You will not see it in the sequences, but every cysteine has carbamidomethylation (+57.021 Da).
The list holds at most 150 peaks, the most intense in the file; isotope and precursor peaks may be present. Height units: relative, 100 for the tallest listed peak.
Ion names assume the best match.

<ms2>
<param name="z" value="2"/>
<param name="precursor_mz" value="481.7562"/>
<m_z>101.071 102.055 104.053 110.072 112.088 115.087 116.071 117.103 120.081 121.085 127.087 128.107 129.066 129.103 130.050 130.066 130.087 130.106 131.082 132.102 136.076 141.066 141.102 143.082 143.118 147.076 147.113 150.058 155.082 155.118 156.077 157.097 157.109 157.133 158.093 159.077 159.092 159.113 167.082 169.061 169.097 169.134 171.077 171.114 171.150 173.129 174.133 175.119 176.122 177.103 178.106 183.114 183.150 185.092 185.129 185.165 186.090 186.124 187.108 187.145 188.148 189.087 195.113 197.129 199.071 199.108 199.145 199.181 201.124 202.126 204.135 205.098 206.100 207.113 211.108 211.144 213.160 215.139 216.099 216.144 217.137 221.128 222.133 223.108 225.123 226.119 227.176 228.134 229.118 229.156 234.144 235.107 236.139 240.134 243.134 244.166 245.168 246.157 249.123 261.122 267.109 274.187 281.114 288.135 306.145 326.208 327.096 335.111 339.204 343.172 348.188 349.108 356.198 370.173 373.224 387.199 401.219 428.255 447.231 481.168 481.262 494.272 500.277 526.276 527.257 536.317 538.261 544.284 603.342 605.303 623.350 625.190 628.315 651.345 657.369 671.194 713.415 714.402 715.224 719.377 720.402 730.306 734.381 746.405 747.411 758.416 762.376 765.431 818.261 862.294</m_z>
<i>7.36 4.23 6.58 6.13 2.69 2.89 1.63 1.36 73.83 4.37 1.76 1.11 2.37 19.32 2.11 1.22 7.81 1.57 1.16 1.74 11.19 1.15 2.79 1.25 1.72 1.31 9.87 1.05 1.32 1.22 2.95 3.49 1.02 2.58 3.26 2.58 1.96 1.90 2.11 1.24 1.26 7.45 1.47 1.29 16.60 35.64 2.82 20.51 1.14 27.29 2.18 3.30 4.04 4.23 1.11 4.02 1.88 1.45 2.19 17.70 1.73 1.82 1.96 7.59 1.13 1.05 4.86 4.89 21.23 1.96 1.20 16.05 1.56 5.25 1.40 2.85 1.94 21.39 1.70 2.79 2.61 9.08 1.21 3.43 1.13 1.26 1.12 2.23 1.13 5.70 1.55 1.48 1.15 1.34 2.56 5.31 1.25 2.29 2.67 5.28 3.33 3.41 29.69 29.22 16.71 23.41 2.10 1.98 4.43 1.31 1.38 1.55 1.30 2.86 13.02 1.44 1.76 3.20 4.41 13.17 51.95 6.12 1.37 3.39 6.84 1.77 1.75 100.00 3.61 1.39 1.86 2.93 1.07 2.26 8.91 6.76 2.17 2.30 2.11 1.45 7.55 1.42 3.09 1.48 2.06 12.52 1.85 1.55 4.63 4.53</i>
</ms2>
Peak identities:
- Imm-R-NH3, 112.088
- Imm-F, 120.081
- Imm-F iso1, 121.085
- int. PS-CO, 157.097
- y1-H2O, 157.109
- y1-NH3, 158.093
- int. PS-H2O, 167.082
- y1, 175.119
- y1 iso1, 176.122
- a2, 177.103
- a2 iso1, 178.106
- int. LP-CO, 183.150
- int. PS, 185.092
- int. TL-CO, 187.145
- int. TL-CO iso1, 188.148
- int. TL-H2O, 197.129
- b2, 205.098
- b2 iso1, 206.100
- int. LP, 211.144
- int. TL, 215.139
- int. TL iso1, 216.144
- int. FT-CO, 221.128
- int. FT-CO iso1, 222.133
- y2, 246.157
- int. FT, 249.123
- b3-H2O, 288.135
- b3, 306.145
- y3-NH3, 343.172
- int. PSNA, 370.173
- b4-H2O, 401.219
- y4, 447.231
- y5-H2O, 526.276
- y5-NH3, 527.257
- y5, 544.284
- y6, 657.369
- y7, 758.416
Peptide call: GFTLPSNAR - 99%
Formula: C42H67N13O13
Taxon: Homo sapiens
Observed mass: 961.498 Da
Order not shown by the fragments: G1-F2, S6-N7

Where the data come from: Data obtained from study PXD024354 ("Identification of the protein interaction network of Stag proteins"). Sample organism: Homo sapiens. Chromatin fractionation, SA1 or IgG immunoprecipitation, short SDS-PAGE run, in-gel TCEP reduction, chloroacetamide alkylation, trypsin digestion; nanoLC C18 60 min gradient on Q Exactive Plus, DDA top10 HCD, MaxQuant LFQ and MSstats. Conditions of this sample: strain: HCT116 RAD21-mAID-mClover OsTIR1; material: chromatin-bound protein immunoprecipitate. Protein digestion was performed with trypsin. Peaks come from MaxQuant's processed lists, in which most multiply charged fragments are given as 1+.